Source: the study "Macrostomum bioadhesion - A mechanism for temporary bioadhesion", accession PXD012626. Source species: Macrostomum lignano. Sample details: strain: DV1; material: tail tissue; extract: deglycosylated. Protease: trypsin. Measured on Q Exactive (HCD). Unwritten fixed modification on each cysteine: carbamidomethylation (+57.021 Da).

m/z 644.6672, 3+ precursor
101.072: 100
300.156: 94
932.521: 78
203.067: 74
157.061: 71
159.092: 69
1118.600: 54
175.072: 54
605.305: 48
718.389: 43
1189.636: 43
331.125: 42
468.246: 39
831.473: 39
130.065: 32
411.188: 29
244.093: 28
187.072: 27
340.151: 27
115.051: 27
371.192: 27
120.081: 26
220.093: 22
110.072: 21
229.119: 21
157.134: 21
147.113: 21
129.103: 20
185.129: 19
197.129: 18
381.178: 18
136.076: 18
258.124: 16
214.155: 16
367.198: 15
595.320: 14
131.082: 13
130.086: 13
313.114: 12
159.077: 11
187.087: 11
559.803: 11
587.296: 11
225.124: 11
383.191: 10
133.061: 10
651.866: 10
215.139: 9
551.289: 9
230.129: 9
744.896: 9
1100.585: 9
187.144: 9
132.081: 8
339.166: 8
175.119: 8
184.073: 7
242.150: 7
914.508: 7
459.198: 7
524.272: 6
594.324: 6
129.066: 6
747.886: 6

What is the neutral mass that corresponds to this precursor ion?
Subtract 1.00728 from the m/z and multiply the result by 3: 1930.980 Da.

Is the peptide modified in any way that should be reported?
No, there is none to report.

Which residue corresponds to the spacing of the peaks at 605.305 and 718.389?
Measured gap 113.084 versus residue mass 113.084: a match to leucine or isoleucine (L/I).

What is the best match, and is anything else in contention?
SDQLDALAWTLLHTGYK (almost certain, 99%)

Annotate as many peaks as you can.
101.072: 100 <Imm-Q>
300.156: 94 <int. LDA>
932.521: 78 <y8>
203.067: 74 <b2>
157.061: 71 <unassigned>
159.092: 69 <Imm-W>
1118.600: 54 <y9>
175.072: 54 <a2>
605.305: 48 <y5>
718.389: 43 <y6>
1189.636: 43 <y10>
331.125: 42 <b3>
468.246: 39 <y4>
831.473: 39 <y7>
130.065: 32 <unassigned>
411.188: 29 <unassigned>
244.093: 28 <int. DQ>
187.072: 27 <int. DA>
340.151: 27 <unassigned>
115.051: 27 <unassigned>
371.192: 27 <int. DALA>
120.081: 26 <unassigned>
220.093: 22 <unassigned>
110.072: 21 <Imm-H>
229.119: 21 <int. LD>
157.134: 21 <int. AL-28>
147.113: 21 <y1>
129.103: 20 <y1-18>
185.129: 19 <int. AL>
197.129: 18 <int. TL-18>
381.178: 18 <unassigned>
136.076: 18 <Imm-Y>
258.124: 16 <int. AW>
214.155: 16 <int. QL-28>
367.198: 15 <y3>
595.320: 14 <y10(2+)>
131.082: 13 <int. TG-28>
130.086: 13 <y1-17>
313.114: 12 <b3-18>
159.077: 11 <int. TG>
187.087: 11 <unassigned>
559.803: 11 <y9(2+)>
587.296: 11 <y5-18>
225.124: 11 <unassigned>
383.191: 10 <unassigned>
133.061: 10 <unassigned>
651.866: 10 <y11(2+)>
215.139: 9 <int. TL>
551.289: 9 <y9-17(2+)>
230.129: 9 <int. AW-28>
744.896: 9 <y13(2+)>
1100.585: 9 <y9-18>
187.144: 9 <int. TL-28>
132.081: 8 <unassigned>
339.166: 8 <unassigned>
175.119: 8 <unassigned>
184.073: 7 <unassigned>
242.150: 7 <int. QL>
914.508: 7 <y8-18>
459.198: 7 <int. HTGY>
524.272: 6 <unassigned>
594.324: 6 <unassigned>
129.066: 6 <unassigned>
747.886: 6 <unassigned>